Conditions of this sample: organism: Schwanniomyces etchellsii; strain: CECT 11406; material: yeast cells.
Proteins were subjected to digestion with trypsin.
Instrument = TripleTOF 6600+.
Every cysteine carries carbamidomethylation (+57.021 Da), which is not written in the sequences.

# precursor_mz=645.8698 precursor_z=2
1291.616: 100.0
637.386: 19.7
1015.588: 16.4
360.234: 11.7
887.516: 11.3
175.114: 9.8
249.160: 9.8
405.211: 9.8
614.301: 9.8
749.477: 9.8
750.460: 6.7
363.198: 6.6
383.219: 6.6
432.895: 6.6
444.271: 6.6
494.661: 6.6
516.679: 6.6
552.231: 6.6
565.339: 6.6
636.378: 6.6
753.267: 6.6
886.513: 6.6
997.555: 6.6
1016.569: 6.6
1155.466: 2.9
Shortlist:
1) YIQHLLYGKR (high)
Elemental formula: C61H95N17O14; Share of listed intensity explained: 20%; Cleavages seen: 4 of 9; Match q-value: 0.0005; Order not fixed by the main ion series: Y1-Q3, L6-Y7, G8-R10
What each peak is: 360.234 y3+; 636.378 y5+; 749.477 y6+; 886.513 y7+; 405.211 b3+; 997.555 y8-NH3+; 249.160 a2+